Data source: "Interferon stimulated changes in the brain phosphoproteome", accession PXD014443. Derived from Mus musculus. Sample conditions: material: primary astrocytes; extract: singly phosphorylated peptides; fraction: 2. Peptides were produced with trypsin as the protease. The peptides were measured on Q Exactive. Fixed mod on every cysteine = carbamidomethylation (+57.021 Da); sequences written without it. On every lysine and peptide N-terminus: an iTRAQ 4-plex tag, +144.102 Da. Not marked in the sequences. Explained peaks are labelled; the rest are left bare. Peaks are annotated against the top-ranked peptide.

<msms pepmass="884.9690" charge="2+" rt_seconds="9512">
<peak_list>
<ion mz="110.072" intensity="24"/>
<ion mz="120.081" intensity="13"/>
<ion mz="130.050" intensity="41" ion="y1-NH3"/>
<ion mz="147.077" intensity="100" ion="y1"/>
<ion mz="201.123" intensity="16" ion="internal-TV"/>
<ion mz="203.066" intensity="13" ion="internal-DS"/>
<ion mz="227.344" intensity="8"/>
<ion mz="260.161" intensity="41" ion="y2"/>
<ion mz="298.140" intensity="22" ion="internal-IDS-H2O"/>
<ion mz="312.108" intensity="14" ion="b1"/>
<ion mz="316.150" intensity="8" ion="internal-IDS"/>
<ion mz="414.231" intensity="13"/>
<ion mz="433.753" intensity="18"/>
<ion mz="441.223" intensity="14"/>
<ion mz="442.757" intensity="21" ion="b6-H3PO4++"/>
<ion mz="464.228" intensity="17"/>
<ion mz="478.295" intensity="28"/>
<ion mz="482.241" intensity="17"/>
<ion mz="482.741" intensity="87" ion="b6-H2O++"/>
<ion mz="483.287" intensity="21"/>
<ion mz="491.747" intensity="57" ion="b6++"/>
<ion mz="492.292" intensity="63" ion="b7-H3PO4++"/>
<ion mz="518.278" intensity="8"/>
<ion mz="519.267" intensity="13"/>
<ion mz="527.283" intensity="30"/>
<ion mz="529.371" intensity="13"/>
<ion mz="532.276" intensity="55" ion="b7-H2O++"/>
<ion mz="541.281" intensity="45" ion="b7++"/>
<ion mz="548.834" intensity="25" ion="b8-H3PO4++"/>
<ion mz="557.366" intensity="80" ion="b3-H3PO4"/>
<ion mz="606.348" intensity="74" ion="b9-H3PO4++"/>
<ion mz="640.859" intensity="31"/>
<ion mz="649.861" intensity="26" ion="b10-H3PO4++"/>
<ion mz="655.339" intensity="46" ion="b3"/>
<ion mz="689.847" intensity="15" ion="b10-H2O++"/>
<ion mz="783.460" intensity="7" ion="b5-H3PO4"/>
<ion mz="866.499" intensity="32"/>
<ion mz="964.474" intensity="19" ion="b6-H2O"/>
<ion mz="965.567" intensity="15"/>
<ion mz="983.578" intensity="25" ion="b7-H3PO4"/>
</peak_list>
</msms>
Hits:
1. S[+79.9663]AKPETVIDSLLQ, 0.99
Mods: phosphorylation on S1; Chemical formula: C69[13C]6H130N17[15N]2O27P; Monoisotopic mass: 1767.9263 Da; Explained intensity: 74%; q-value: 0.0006; Taxon: Mus musculus; Neutral mass: 1767.923 Da; Order taken from the database: A2-K3, P4-T6, I8-L11